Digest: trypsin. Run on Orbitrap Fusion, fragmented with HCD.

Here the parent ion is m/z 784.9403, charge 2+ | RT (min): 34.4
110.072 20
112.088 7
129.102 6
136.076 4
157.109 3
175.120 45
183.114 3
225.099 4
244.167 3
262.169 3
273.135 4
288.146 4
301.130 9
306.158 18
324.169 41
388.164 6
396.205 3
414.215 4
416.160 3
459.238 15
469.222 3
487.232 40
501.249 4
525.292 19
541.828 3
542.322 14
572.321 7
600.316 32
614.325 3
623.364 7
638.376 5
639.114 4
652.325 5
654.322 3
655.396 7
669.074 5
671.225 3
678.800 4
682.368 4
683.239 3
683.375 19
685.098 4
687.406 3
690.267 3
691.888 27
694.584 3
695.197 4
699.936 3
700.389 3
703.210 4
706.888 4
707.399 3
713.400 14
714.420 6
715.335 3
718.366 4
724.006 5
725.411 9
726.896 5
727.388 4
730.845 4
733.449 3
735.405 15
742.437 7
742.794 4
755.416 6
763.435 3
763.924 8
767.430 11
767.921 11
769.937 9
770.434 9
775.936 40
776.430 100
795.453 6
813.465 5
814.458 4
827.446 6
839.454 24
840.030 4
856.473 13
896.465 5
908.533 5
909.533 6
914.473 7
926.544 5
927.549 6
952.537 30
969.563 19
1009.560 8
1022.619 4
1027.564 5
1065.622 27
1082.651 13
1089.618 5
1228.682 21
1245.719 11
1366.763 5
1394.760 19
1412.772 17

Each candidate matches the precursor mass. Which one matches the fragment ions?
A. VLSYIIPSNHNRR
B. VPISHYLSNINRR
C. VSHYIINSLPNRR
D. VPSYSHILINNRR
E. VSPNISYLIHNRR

Best fit: C
The b and y ions that match come to 3 for A, 3 for B, 20 for C, 3 for D and 4 for E.

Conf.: 99%
Peak annotations: y(1) = 175.120 | y(4) = 542.322 | y(5) = 655.396 | y(6) = 742.437 | y(7) = 856.473 | y(8) = 969.563 | y(9) = 1082.651 | y(9)(2+) = 541.828 | y(10) = 1245.719 | y(10)(2+) = 623.364 | y(11)(2+) = 691.888 | y(12)(2+) = 735.405 | b(3) = 324.169 | b(4) = 487.232 | b(5) = 600.316 | b(6) = 713.400 | b(7) = 827.446 | b(8) = 914.473 | b(9) = 1027.564 | b(12) = 1394.760 | y(1)-H2O = 157.109 | y(4)-NH3 = 525.292 | y(5)-NH3 = 638.376 | y(6)-NH3 = 725.411 | y(7)-NH3 = 839.454 | y(8)-NH3 = 952.537 | y(9)-NH3 = 1065.622 | y(10)-NH3 = 1228.682 | y(11)-NH3(2+) = 683.375 | y(12)-NH3(2+) = 726.896 | b(3)-H2O = 306.158 | b(4)-H2O = 469.222 | b(8)-H2O = 896.465 | b(9)-H2O = 1009.560 | a(4) = 459.238 | a(5) = 572.321 | a(12) = 1366.763 | precursor-H2O(2+) = 775.936 | precursor-NH3(2+) = 776.430 | internal-SH = 225.099 | internal-HY-CO = 273.135 | internal-HY = 301.130 | internal-SHY = 388.164 | internal-HYI = 414.215 | internal-SHYI = 501.249 | imm H = 110.072 | imm R-NH3 = 112.088 | imm Y = 136.076